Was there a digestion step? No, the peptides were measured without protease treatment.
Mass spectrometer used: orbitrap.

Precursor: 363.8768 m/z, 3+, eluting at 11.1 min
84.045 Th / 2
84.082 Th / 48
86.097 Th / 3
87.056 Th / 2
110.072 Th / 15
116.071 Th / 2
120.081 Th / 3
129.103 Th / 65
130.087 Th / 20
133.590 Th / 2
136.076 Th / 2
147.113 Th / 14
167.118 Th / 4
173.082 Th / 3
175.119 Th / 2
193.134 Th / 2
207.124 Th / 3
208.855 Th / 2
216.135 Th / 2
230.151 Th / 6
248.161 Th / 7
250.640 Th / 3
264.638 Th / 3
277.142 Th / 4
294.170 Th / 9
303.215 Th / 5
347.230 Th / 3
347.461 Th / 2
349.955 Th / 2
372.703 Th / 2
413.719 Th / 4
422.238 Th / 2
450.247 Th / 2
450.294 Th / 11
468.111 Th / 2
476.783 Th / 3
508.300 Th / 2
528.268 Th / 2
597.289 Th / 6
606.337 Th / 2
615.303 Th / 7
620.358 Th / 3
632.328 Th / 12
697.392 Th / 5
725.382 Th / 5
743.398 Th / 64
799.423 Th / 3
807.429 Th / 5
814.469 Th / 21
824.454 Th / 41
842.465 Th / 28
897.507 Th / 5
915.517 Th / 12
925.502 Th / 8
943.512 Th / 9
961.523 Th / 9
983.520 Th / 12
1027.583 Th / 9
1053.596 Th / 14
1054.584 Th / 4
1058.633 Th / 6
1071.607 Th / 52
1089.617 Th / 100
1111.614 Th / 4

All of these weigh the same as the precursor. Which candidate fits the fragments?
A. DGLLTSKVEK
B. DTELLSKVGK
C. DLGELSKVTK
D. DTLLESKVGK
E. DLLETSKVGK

C; DLGELSKVTK.

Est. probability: 0.99
Peaks accounted for: 84.045 is imm. E-H2O, 84.082 is imm. K-NH3, 86.097 is imm. L/I, 116.071 is y2-NH3 2+, 129.103 is y1-H2O, 130.087 is y1-NH3, 147.113 is y1, 230.151 is y2-H2O, 248.161 is y2, 347.230 is y3, 528.268 is b5, 597.289 is b6-H2O, 615.303 is b6, 725.382 is b7-H2O, 743.398 is b7, 814.469 is a8, 824.454 is b8-H2O, 842.465 is b8, 915.517 is a9, 925.502 is b9-H2O, 943.512 is b9, 1089.617 is prec